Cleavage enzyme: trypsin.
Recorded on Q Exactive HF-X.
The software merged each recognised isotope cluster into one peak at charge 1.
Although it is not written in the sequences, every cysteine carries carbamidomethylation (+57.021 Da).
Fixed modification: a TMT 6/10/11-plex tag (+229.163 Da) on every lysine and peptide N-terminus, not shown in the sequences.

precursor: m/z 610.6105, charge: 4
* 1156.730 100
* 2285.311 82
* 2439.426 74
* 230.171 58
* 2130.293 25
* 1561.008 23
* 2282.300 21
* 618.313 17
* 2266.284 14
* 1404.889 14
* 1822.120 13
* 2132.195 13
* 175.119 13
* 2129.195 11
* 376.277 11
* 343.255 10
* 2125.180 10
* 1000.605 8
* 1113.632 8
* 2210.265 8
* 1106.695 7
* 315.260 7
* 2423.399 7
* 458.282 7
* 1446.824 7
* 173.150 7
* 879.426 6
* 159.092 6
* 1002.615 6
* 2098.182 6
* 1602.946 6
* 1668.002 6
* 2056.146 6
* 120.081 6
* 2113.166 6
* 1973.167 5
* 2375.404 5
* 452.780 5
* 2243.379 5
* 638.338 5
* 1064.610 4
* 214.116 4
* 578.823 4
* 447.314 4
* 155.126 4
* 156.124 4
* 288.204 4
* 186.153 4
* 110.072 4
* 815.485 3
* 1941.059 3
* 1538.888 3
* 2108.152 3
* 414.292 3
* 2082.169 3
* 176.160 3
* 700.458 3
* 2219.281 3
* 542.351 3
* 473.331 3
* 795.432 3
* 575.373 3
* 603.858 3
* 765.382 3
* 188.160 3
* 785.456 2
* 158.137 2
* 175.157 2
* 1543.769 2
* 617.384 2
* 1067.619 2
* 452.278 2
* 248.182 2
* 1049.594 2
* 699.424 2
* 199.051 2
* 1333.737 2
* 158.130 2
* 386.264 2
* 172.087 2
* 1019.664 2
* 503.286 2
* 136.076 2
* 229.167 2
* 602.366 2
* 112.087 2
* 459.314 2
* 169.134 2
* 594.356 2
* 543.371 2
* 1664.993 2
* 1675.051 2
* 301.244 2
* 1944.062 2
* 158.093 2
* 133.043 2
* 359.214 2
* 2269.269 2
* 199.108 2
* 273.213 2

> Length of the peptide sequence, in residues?
13 residues.

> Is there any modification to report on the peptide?
The answer is no.

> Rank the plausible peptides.
1) LCDFNPKSSKQAK 99%

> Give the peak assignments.
2439.43 [parent]; 230.17 [whole tag]; 1561.01 [y8]; 618.31 [b3]; 1822.12 [y10]; 376.28 [y1]; 343.26 [b1]; 1106.70 [y6]; 315.26 [a1]; 879.43 [b5]; 120.08 [immonium F]; 447.31 [y2]; 575.37 [y3]; 765.38 [b4]; 1333.74 [b7]; 1019.66 [y5]; 503.29 [b2]; 1675.05 [y9]; 133.04 [immonium C(cam)]

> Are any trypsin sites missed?
2 in total, after K7 and K10.

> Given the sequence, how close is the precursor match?
Theoretical m/z = 610.6104, thus error = +0.1 ppm.

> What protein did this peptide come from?
Clathrin light chain A (CLTA, P09496), residues 217 to 229.